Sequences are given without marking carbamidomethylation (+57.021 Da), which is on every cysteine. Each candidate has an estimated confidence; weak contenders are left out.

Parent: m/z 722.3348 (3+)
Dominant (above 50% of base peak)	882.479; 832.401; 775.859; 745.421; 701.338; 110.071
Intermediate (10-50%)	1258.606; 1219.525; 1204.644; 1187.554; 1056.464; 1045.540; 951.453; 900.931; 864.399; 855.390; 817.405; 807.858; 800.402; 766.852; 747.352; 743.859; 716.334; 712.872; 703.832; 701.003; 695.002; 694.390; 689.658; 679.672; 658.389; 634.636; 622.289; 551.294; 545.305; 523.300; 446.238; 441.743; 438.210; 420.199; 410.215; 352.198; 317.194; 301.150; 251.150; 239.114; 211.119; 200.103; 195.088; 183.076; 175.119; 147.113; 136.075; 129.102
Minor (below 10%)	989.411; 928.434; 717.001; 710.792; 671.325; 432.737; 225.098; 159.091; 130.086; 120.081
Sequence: AQTHLGSM[Oxidation]M[Oxidation]MYHSIVEAAR (prob. 70%) / AQTHLGSM[Oxidation]MM[Oxidation]YHSIVEAAR (prob. 15%) / AQTHLGSMM[Oxidation]M[Oxidation]YHSIVEAAR (prob. 15%)
Observed mass: 2163.983 Da
Fragment matches, assuming the first:
* 110.071 = H immonium
* 136.075 = Y immonium
* 175.119 = y1
* 183.076 = b2-NH3
* 200.103 = b2
* 211.119 = internal-TH-CO
* 225.098 = internal-HS
* 239.114 = internal-TH
* 251.150 = internal-HL
* 301.150 = b3
* 317.194 = y3
* 352.198 = internal-THL
* 410.215 = a4
* 420.199 = b4-H2O
* 432.737 = y8-H2O 2+
* 438.210 = b4
* 441.743 = y8 2+
* 446.238 = y4
* 523.300 = a5
* 545.305 = y5
* 551.294 = b5
* 622.289 = y16 3+
* 658.389 = y6
* 701.003 = precursor-CH4SO 3+
* 701.338 = precursor-CH4SO 3+ isotope
* 710.792 = b12 2+
* 716.334 = precursor-H2O 3+
* 745.421 = y7
* 775.859 = y14-CH4SO 2+
* 807.858 = y14 2+
* 832.401 = y15-CH4SO 2+
* 855.390 = y15-H2O 2+
* 864.399 = y15 2+
* 882.479 = y8
* 989.411 = b9
* 1045.540 = y9
* 1056.464 = b10-CH4SO
* 1219.525 = b11-CH4SO

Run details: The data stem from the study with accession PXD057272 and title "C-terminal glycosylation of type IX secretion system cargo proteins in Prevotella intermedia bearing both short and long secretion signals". The analysed material came from Prevotella intermedia ATCC 25611 = DSM 20706. Sample conditions: strain: ATCC 25611; medium: brain-heart infusion and tryptic soy broth with hemin, vitamin K and cysteine; time: 24 h growth. The digest was prepared with trypsin. Measured on Orbitrap Fusion Lumos.